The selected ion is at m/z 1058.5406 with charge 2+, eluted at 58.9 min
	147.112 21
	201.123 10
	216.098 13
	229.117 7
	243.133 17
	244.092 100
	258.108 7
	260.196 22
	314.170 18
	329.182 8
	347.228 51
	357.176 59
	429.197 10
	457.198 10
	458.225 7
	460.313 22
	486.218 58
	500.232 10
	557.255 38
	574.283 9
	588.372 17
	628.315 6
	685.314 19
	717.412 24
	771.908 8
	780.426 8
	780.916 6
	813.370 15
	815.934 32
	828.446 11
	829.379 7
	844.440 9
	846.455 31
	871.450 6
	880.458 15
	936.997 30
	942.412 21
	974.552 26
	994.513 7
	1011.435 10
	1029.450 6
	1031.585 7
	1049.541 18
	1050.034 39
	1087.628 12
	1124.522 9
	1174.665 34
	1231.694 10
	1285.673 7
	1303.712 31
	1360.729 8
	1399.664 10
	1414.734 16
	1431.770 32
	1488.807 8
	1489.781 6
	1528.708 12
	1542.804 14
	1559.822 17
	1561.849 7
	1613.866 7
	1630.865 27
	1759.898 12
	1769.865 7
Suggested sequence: [Carbamidomethyl]-ADLEAQQESLKEEQLSLK
How sure: very likely, 90%
Mods: carbamidomethylation on the N-terminus | Calculated mass: 2115.0695 Da | Matched intensity: 90% | Bond coverage: 17 of 17 | Neutral mass: 2115.067 Da | Order taken from the database: none
Peaks accounted for:
- b2, 244.092
- b3, 357.176
- b4, 486.218
- y3, 347.228
- precursor-NH3++, 1050.034
- b5, 557.255
- y10, 1174.665
- y14++, 815.934
- y12, 1431.770
- y7, 846.455
- y11, 1303.712
- y16++, 936.997
- y14, 1630.865
- y8, 974.552
- y6, 717.412
- y4, 460.313
- y2, 260.196
- y1, 147.112
- b8, 942.412
- b6, 685.314
- precursor-H2O++, 1049.541
- int LEA, 314.170
- y13, 1559.822
- int LE, 243.133
- y5, 588.372
- y12-NH3, 1414.734
- b7, 813.370
- y15++, 880.458
- y13-NH3, 1542.804
- a2, 216.098
- y9, 1087.628
- y15, 1759.898
- b13, 1528.708
- y7-H2O, 828.446
- int EEQL, 500.232
- b9-H2O, 1011.435
- int SL, 201.123
- b12, 1399.664
- int DLEA, 429.197
- b10-H2O, 1124.522
- a3, 329.182
- y13-NH3++, 771.908
- a4, 458.225
- int DL, 229.117
- y17++, 994.513
- int QE, 258.108
- b15, 1769.865
- y15-H2O++, 871.450
- b9, 1029.450

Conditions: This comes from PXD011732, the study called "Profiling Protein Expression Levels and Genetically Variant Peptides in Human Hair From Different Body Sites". The biological source of the sample is Homo sapiens. Proteins were subjected to digestion with trypsin. MS/MS on Q Exactive, fragmentation by HCD.